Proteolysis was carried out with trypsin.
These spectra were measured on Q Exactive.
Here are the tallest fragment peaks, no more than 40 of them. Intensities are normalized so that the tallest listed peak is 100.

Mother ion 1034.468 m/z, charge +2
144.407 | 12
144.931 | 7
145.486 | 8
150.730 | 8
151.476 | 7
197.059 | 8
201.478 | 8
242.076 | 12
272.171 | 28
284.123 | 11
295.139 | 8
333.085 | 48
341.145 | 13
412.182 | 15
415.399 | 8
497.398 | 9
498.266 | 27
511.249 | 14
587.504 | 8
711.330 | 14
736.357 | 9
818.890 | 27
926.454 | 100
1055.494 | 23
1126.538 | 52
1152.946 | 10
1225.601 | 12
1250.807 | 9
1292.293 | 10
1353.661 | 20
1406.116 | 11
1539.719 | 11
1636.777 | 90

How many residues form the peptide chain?
Residues: 19.

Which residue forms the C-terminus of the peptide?
R, arginine.

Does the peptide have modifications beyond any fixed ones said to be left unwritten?
Yes: carbamidomethylation on C3.

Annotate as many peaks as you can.
926.454: y8; 1636.777: y15; 1126.538: y10; 333.085: b3; 272.171: y2; 498.266: y4; 818.890: y15^2+; 1055.494: y9; 1353.661: y12; 412.182: internal PGEQ; 711.330: y6-17; 511.249: internal PGEQV; 1225.601: y11; 284.123: internal PGE; 1539.719: y14

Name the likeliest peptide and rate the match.
  GDC[Carbamidomethyl]VPGEQVAEPTTEPEPR	very strong

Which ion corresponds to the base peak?
The ion observed at m/z 926.454 is y8. It represents the last 8 residues (PTTEPEPR), charge 1+.